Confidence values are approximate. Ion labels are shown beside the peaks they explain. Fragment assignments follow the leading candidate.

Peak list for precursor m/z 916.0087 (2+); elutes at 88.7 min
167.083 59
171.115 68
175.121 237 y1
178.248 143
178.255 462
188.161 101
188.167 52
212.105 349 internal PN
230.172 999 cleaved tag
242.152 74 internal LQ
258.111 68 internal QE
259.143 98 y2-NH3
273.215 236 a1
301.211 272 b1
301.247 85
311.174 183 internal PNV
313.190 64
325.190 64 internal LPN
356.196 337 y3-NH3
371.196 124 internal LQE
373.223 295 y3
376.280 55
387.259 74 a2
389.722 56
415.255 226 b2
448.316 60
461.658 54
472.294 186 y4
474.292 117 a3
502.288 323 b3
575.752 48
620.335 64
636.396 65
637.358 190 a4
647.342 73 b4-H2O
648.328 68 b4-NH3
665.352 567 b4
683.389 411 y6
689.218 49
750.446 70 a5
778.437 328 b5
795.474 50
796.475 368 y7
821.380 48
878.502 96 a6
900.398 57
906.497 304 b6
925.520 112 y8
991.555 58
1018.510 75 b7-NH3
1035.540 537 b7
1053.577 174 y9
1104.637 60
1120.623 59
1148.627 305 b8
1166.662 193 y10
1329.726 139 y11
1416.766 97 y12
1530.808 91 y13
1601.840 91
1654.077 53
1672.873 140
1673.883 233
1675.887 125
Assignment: (+229.16)-ANSYLQELPNVPTR (confidence 99%)
Modifications: a TMT 6/10/11-plex tag on the N-terminus | Formula: C78[13C]4H132N21[15N]O25 | Monoisotopic mass: 1829.9839 Da | Matched intensity: 77% | Bond coverage: 11 of 13 | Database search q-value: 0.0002 | From protein: Polyprenyl synthetase (Dhaf_3361, B8G2M9) | Protein positions: 294-307 | Organism: Desulfitobacterium hafniense | Precursor neutral mass: 1830.003 Da | Order not fixed by the main ion series: P9-N10, P12-T13

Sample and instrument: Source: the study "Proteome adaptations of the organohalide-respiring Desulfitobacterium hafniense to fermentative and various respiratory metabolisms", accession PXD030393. The analysed material came from Desulfitobacterium hafniense DCB-2. The sample: strain: DCB-2; material: cells; extract: OFF-Gel peptide fraction; fraction: 07. Protein digestion was performed with trypsin. Measured on Orbitrap Fusion Lumos (HCD).